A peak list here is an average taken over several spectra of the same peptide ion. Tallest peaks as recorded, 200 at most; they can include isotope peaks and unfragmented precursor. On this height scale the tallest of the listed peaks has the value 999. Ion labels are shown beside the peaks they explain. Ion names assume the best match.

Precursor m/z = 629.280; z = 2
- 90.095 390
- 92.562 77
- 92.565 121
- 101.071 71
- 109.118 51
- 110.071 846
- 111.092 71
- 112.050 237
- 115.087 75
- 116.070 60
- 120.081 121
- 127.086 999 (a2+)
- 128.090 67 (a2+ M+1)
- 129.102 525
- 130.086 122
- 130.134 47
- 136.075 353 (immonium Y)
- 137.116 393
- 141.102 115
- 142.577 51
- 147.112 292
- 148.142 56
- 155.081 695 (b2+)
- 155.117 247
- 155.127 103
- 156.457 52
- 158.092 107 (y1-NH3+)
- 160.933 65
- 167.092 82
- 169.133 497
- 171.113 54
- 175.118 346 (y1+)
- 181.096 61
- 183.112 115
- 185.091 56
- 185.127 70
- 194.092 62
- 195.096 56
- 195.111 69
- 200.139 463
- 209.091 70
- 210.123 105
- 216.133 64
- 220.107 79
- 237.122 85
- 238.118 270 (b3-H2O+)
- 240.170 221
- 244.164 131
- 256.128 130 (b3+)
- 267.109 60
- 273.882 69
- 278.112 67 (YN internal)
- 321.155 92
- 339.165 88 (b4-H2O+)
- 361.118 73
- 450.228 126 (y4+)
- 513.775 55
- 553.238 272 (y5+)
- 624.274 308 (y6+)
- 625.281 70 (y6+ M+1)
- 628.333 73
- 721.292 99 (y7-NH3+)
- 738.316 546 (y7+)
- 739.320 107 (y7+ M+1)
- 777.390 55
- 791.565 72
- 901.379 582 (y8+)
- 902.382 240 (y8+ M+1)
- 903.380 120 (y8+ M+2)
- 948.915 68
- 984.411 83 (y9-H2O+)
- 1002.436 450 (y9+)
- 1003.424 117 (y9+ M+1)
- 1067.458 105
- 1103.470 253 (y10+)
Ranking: {"GPTTYNACSSTR": "99%"}
Modifications: none; Calculated monoisotopic mass: 1256.5456 Da; Bond coverage: 8 of 11; Protein: Hydrogenase-1 small chain (hyaA, P69739); Position in protein: 268-279

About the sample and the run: Sample origin: Escherichia coli. Fragmentation type: HCD.